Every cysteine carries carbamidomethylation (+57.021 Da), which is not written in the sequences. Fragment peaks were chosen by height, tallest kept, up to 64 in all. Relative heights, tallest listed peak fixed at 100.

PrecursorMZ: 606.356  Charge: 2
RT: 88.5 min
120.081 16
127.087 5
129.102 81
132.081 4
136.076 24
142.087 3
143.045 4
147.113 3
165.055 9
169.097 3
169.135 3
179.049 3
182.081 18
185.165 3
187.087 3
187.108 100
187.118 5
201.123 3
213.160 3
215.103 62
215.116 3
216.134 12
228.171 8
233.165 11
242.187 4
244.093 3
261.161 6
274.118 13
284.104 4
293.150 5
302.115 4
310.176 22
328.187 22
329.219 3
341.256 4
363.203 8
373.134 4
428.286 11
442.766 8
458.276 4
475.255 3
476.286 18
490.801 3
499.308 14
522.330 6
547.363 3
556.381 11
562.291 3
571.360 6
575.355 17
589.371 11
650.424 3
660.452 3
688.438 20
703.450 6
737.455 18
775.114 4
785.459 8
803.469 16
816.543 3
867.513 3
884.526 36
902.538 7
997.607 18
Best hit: DVLFSKLVKY
Conf.: 99%
Elemental formula: C59H94N12O15
Intensity explained: 66%
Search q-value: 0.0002
Measured neutral mass: 1210.697 Da
Residues whose order the peaks leave open: D1-V2
Annotated peaks: 182.081: y1+, 310.176: y2+, 522.330: y4+, 650.424: y5+, 737.455: y6+, 884.526: y7+, 442.766: y7++, 997.607: y8+, 499.308: y8++, 215.103: b2+, 328.187: b3+, 475.255: b4+, 562.291: b5+, 803.469: b7+, 902.538: b8+, 293.150: y2-NH3+, 785.459: b7-H2O+, 187.108: a2+, 185.165: int(VL-CO), 213.160: int(VL), 216.134: int(SK), 228.171: int(VK), 233.165: int(LF-CO), 242.187: int(KL), 261.161: int(LF), 329.219: int(SKL), 341.256: int(KLV), 363.203: int(FSK), 428.286: int(SKLV), 476.286: int(LFSK), 120.081: imm. F, 136.076: imm. Y

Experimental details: Protein cleavage by Asp-N. For these measurements the instrument was Orbitrap Exploris 480 and fragmentation was done by HCD.